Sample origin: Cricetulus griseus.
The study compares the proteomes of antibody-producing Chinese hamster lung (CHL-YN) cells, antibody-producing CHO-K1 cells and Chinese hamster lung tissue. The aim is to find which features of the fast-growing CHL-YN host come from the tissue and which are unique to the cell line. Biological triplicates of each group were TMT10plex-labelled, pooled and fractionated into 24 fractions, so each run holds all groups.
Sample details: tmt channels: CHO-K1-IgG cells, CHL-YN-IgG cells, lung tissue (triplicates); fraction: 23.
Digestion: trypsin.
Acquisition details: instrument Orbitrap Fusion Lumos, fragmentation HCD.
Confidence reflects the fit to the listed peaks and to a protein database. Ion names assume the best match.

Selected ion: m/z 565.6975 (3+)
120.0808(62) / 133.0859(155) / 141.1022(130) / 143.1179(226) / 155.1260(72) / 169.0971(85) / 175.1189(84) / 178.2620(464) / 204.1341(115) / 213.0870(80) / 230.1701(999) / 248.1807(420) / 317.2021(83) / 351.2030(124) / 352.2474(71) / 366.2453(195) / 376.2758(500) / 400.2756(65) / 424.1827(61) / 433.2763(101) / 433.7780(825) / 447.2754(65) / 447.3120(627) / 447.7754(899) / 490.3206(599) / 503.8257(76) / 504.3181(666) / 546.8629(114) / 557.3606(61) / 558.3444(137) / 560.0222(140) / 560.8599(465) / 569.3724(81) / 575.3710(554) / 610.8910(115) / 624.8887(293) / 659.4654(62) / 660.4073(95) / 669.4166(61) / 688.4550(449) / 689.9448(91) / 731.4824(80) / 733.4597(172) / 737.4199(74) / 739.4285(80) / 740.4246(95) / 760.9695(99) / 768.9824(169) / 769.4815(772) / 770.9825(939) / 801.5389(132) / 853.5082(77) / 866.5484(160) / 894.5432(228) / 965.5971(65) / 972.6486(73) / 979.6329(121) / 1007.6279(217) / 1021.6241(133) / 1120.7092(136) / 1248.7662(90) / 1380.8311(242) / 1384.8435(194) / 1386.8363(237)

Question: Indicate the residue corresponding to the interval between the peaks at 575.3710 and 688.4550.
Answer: With a residue mass of 113.0841, leucine or isoleucine (L/I) matches the gap of 113.0840.

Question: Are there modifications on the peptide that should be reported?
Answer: Yes. Mods: a TMT 6/10/11-plex tag on the N-terminus, a TMT 6/10/11-plex tag on K2 and a TMT 6/10/11-plex tag on K9.

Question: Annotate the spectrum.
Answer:
  376.2758 y(1)
  447.3120 y(2)
  575.3710 y(3)
  688.4550 y(4)
  801.5389 y(5)
  1021.6241 y(7)
  689.9448 y(8)++
  317.2021 b(1)
  731.4824 b(3)
  366.2453 b(3)++
  894.5432 b(4)
  447.7754 b(4)++
  1007.6279 b(5)
  504.3181 b(5)++
  1120.7092 b(6)
  560.8599 b(6)++
  1248.7662 b(7)
  624.8887 b(7)++
  660.4073 b(8)++
  557.3606 y(3)-H2O
  558.3444 y(3)-NH3
  866.5484 a(4)
  979.6329 a(5)
  560.0222 parent-NH3+++
  230.1701 whole tag

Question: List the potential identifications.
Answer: (tmt)-SK(tmt)GYILQAK(tmt)
Confidence in the match: very strong, 99%

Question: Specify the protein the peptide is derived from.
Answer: Glutamate--cysteine ligase regulatory subunit (Gclm, A0A8C2LMV7), residues 262 to 270; number of other genes with the same peptide: 1.

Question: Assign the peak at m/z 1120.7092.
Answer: The peak at m/z 1120.7092 belongs to b(6), i.e. the first 6 residues (SKGYIL), charge 1+.

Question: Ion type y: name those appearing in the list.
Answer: y1, y2, y3, y4, y5, y7 and y8.

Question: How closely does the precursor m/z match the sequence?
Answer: Calculated m/z: 565.6973; error: +0.4 ppm.